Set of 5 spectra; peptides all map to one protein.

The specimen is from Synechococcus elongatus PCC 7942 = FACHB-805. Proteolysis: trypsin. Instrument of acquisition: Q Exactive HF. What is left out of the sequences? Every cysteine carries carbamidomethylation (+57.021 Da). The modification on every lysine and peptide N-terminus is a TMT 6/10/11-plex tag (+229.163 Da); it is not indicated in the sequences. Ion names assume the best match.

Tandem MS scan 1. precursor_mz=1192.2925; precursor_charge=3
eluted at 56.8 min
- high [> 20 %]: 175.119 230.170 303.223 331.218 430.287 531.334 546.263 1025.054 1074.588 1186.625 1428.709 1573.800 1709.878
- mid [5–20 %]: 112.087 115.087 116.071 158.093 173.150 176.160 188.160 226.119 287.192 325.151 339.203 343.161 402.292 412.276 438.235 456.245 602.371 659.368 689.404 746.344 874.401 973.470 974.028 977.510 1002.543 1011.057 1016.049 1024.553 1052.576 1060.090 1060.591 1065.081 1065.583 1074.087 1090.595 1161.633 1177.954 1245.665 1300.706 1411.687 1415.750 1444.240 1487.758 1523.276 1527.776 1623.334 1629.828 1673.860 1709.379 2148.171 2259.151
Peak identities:
ion	m/z
y1 +R	175.119
y4 +QQD	546.263
y6 +AE	746.344
y7 +Q	874.401
y8 +V	973.470
y13	1428.709
y14 +V	1527.776
b1 +T	331.218
b2 +V	430.287
b3 +T	531.334
b4 +A	602.371
b5 +S	689.404
b9	977.510
b10 +L	1090.595
b11 +A	1161.633
b12(2+) +R	659.368
b17(2+)	974.028
b18(2+) +T	1024.553
b19(2+) +V	1074.087
y1-17	158.093
y13-17	1411.687
b2-18	412.276
b12-17	1300.706
b19-18(2+)	1065.081
b19-17(2+)	1065.583
a1	303.223
a2	402.292
precursor-17(3+)	1186.625
int. PQ	226.119
int. PQL	339.203
int. PGST	343.161
int. PGSTI	456.245
imm. R-17	112.087
tag ion	230.170
b18(2+) 13C	1025.054
b19(2+) 13C	1074.588
First choice: TVTASGGSSLARPQLYQTVPGSTIVQAEQQDR - 99%

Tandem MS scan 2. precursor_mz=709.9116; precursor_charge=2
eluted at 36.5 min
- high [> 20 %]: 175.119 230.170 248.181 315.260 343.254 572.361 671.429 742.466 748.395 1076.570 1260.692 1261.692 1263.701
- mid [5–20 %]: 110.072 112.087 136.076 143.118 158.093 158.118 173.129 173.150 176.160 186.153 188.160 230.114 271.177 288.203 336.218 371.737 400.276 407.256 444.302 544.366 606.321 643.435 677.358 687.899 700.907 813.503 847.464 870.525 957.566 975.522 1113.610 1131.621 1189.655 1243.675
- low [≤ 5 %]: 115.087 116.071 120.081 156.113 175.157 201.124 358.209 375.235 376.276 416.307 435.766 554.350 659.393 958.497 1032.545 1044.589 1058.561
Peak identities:
ion	m/z
y1 +R	175.119
y2 +I	288.203
y3 +S	375.235
y6 +GSS	606.321
y7 +A	677.358
y8 +A	748.395
y9 +V	847.464
y10 +Q	975.522
y11 +T	1076.570
b1 +L	343.254
b2 +T	444.302
b3 +Q	572.361
b4 +V	671.429
b5 +A	742.466
b6 +A	813.503
b7 +G	870.525
b8 +S	957.566
b9 +S	1044.589
b10 +S	1131.621
y1-17	158.093
y2-17	271.177
y3-17	358.209
y10-17	958.497
y11-18	1058.561
b3-18	554.350
b10-18	1113.610
a1	315.260
a2	416.307
a3	544.366
a4	643.435
precursor-18(2+)	700.907
int. SI-28	173.129
int. SI	201.124
int. TQ	230.114
imm. R-17	112.087
tag ion	230.170
First choice: LTQVAAGSSSIR - 99%

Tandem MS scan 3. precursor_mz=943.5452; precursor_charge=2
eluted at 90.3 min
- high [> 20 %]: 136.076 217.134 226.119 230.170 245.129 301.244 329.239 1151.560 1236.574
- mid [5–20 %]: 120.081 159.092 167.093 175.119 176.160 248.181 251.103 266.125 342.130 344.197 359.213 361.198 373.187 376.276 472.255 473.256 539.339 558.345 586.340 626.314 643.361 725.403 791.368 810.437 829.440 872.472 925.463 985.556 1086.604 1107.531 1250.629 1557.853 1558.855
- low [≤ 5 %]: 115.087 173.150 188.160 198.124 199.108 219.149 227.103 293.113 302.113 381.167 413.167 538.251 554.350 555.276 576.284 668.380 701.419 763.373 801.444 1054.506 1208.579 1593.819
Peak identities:
ion	m/z
y1 +K	376.276
y2 +Y	539.339
y3 +E	668.380
y4 +G	725.403
y5 +F	872.472
y6 +L	985.556
y7 +T	1086.604
y11	1557.853
b1 +V	329.239
b3 +PQ	554.350
b4 +F	701.419
a1	301.244
int. PQF	373.187
int. PQFV	472.255
imm. F	120.081
imm. Y	136.076
tag ion	230.170
y11 13C	1558.855
First choice: VPQFVTLFGEYK - 99%

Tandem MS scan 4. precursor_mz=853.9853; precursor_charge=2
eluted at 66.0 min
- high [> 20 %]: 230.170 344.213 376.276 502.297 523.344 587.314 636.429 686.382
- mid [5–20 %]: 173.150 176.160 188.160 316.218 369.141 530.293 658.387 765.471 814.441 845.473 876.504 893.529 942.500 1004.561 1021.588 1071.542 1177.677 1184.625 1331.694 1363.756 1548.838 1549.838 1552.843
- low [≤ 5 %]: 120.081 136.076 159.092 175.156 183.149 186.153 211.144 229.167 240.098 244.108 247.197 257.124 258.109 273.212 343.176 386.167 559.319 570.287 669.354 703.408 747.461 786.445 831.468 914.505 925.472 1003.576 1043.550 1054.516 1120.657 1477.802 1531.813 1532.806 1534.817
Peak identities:
ion	m/z
y1 +K	376.276
y2 +F	523.344
y3 +L	636.429
y4 +E	765.471
y5 +Q	893.529
y6 +Q	1021.588
y7 +V	1120.657
y8 +G	1177.677
y9 +W	1363.756
b1 +N	344.213
b2 +W	530.293
b3 +G	587.314
b4 +V	686.382
b5 +Q	814.441
b6 +Q	942.500
b7 +E	1071.542
b8 +L	1184.625
b9 +F	1331.694
y4-18	747.461
y5-17	876.504
y6-18	1003.576
y6-17	1004.561
b3-17	570.287
b4-17	669.354
b6-17	925.472
b7-17	1054.516
a1	316.218
a2	502.297
a3	559.319
a4	658.387
a5	786.445
a6	914.505
a7	1043.550
precursor-17(2+)	845.473
int. QE-18	240.098
int. WG	244.108
int. QQ	257.124
int. QE	258.109
int. WGV	343.176
int. QQE	386.167
imm. F	120.081
imm. W	159.092
tag ion	230.170
First choice: NWGVQQELFK - 99%

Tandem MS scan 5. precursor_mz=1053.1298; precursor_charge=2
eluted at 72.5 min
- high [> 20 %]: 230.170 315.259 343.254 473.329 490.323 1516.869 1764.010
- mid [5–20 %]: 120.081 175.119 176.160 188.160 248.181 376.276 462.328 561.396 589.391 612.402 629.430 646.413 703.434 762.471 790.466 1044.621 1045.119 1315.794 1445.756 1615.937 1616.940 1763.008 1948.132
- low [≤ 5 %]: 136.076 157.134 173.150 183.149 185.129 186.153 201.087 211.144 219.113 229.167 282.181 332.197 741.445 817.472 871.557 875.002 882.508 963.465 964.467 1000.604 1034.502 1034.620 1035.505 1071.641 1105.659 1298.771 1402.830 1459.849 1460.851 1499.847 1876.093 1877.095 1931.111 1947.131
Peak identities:
ion	m/z
y1 +K	376.276
y2 +P	473.329
y3 +R	629.430
y5 +IE	871.557
y6 +Y	1034.620
y7 +A	1105.659
y9 +PL	1315.794
y10 +S	1402.830
y11 +G	1459.849
y12 +G	1516.869
y13 +V	1615.937
y14 +F	1763.008
b1 +I	343.254
b2 +F	490.323
b3 +V	589.391
b4 +G	646.413
b5 +G	703.434
b6 +S	790.466
b8 +PL	1000.604
b9 +A	1071.641
y3-17	612.402
y4-17	741.445
y9-17	1298.771
y12-17	1499.847
a1	315.259
a2	462.328
a3	561.396
a6	762.471
precursor-17(2+)	1044.621
int. LA-28	157.134
int. PL-28	183.149
int. LA	185.129
int. PL	211.144
int. PLA	282.181
imm. F	120.081
imm. Y	136.076
tag ion	230.170
precursor-17(2+) 13C	1045.119
y11 13C	1460.851
y13 13C	1616.940
y14 13C	1764.010
First choice: IFVGGSPLAYIERPK - 99%

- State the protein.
  Phycobiliprotein ApcE (apcE, P28035, Synechococcus sp.).

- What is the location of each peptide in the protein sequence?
  TVTASGGSSLARPQLYQTVPGSTIVQAEQQDR (2-33), IFVGGSPLAYIERPK (75-89), NWGVQQELFK (416-425), VPQFVTLFGEYK (433-444), LTQVAAGSSSIR (518-529).

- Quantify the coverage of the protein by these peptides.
  That is 81 of 705 residues, so 11%.